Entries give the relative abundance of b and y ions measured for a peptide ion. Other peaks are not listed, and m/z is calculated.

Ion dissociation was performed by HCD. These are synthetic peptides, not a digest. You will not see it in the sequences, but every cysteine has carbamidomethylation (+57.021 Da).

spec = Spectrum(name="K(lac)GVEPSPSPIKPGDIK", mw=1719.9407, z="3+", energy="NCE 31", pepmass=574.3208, peaks=[
    (147.113,566,"y(1)"),
    (258.145,516,"b(2)"),
    (260.197,999,"y(2)"),
    (265.153,62,"y(5)^2+"),
    (357.213,830,"b(3)"),
    (375.224,229,"y(3)"),
    (432.245,15,"y(4)"),
    (434.269,324,"y(8)^2+"),
    (486.256,532,"b(4)"),
    (526.311,215,"y(10)^2+"),
    (529.298,741,"y(5)"),
    (569.827,96,"y(11)^2+"),
    (583.309,136,"b(5)"),
    (596.832,47,"b(11)^2+"),
    (618.353,865,"y(12)^2+"),
    (657.393,192,"y(6)"),
    (670.341,379,"b(6)"),
    (673.869,118,"b(13)^2+"),
    (682.875,214,"y(13)^2+"),
    (731.383,128,"b(14)^2+"),
    (732.409,60,"y(14)^2+"),
    (760.920,96,"y(15)^2+"),
    (767.393,119,"b(7)"),
    (770.477,45,"y(7)"),
    (854.425,69,"b(8)"),
    (867.530,337,"y(8)"),
    (954.562,67,"y(9)"),
    (1051.615,91,"y(10)"),
    (1192.657,6,"b(11)"),
    (1235.699,154,"y(12)"),
    (1346.731,11,"b(13)")
])

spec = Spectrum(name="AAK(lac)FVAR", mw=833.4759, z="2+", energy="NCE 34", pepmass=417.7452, peaks=[
    (143.081,111,"b(2)"),
    (175.119,239,"y(1)"),
    (246.156,131,"y(2)"),
    (246.650,1,"y(4)^2+"),
    (343.198,168,"b(3)"),
    (345.224,292,"y(3)"),
    (346.708,70,"y(5)^2+"),
    (382.227,9,"y(6)^2+"),
    (490.266,4,"b(4)"),
    (492.293,999,"y(4)"),
    (692.409,469,"y(5)"),
    (763.446,118,"y(6)")
])

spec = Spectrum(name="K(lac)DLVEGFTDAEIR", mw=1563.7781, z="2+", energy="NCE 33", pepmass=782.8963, peaks=[
    (175.119,211,"y(1)"),
    (288.203,193,"y(2)"),
    (316.150,742,"b(2)"),
    (417.246,18,"y(3)"),
    (429.234,901,"b(3)"),
    (488.283,264,"y(4)"),
    (528.303,71,"b(4)"),
    (603.310,63,"y(5)"),
    (704.357,174,"y(6)"),
    (851.426,108,"y(7)"),
    (908.447,757,"y(8)"),
    (1037.490,999,"y(9)"),
    (1136.558,438,"y(10)"),
    (1249.642,257,"y(11)"),
    (1364.669,153,"y(12)")
])

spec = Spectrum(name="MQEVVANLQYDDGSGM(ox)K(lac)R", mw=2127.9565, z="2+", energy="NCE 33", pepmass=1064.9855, peaks=[
    (175.119,587,"y(1)"),
    (260.106,814,"b(2)"),
    (375.235,206,"y(2)"),
    (389.149,999,"b(3)"),
    (488.217,441,"b(4)"),
    (579.292,99,"y(4)"),
    (587.286,88,"b(5)"),
    (723.345,336,"y(6)"),
    (838.372,177,"y(7)"),
    (885.450,71,"b(8)"),
    (953.399,234,"y(8)"),
    (1116.463,297,"y(9)"),
    (1244.521,183,"y(10)"),
    (1357.605,139,"y(11)"),
    (1471.648,174,"y(12)"),
    (1542.685,251,"y(13)"),
    (1641.754,133,"y(14)")
])

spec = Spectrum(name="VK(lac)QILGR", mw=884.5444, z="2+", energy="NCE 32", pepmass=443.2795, peaks=[
    (175.119,77,"y(1)"),
    (232.140,161,"y(2)"),
    (293.687,5,"y(5)^2+"),
    (300.192,349,"b(2)"),
    (345.224,185,"y(3)"),
    (393.745,214,"y(6)^2+"),
    (428.250,88,"b(3)"),
    (458.309,306,"y(4)"),
    (541.334,20,"b(4)"),
    (586.367,999,"y(5)"),
    (654.419,4,"b(5)"),
    (711.440,2,"b(6)"),
    (786.483,261,"y(6)")
])